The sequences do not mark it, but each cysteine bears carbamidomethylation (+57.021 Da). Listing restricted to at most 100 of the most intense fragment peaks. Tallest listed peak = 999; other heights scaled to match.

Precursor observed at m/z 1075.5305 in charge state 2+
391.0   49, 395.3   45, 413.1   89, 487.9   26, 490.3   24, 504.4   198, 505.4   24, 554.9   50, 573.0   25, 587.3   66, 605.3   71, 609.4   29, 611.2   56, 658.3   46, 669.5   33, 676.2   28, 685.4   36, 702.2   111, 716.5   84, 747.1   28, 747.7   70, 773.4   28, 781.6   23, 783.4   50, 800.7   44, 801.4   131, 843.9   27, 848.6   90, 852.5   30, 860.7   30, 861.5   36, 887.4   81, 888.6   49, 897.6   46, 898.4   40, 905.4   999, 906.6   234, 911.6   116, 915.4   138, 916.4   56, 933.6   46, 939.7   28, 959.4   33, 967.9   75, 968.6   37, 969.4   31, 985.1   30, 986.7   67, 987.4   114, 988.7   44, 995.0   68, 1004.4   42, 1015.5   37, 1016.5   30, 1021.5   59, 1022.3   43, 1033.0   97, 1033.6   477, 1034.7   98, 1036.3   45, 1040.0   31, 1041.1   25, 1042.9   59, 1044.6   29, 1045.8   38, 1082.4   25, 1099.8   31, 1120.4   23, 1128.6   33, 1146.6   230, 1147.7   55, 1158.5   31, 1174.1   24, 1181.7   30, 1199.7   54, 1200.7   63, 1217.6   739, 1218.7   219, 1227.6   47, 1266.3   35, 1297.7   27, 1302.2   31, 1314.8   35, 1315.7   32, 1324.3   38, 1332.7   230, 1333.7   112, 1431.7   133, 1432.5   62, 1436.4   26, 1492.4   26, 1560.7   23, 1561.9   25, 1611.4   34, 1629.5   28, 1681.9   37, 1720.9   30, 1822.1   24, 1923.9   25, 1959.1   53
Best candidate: QSLTCEVDALKGTNESLER
Probability: 0.99
Formula: C87H148N26O35S; Calculated monoisotopic mass: 2149.0321 Da; Precursor mass error: +6.7 ppm; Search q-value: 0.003; Organism: Homo sapiens; Neutral mass: 2149.046 Da
Peak labels:
mz,ion
413.1,b4-NH3
504.4,y4
505.4,y4 13C
702.2,b6-NH3
716.5,y13(2+)
801.4,b7-NH3
848.6,y7
887.4,y8-H2O
905.4,y8
906.6,y8 13C
911.6,y16(2+)
915.4,b8-H2O
933.6,b8
987.4,b9-NH3
1004.4,b9
1015.5,y9-H2O
1033.6,y9
1034.7,y9 13C
1128.6,y10-H2O
1146.6,y10
1147.7,y10 13C
1199.7,y11-H2O
1200.7,y11-NH3
1217.6,y11
1218.7,y11 13C
1227.6,b11-H2O
1314.8,y12-H2O
1332.7,y12
1333.7,y12 13C
1431.7,y13
1432.5,y13 13C
1560.7,y14
1720.9,y15
1959.1,b18-NH3

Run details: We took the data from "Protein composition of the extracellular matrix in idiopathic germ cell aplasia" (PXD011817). Organism(s): Homo sapiens. Sample conditions: material: testis decellularized extracellular matrix; clinical group: idiopathic non-obstructive azoospermia; extract: urea/thiourea/CHAPS/Zwittergent solubilized ECM proteins, tryptic FASP digest. The protease here was trypsin. Data acquired on LTQ Orbitrap. Expect fragment mass errors of up to 0.5 m/z.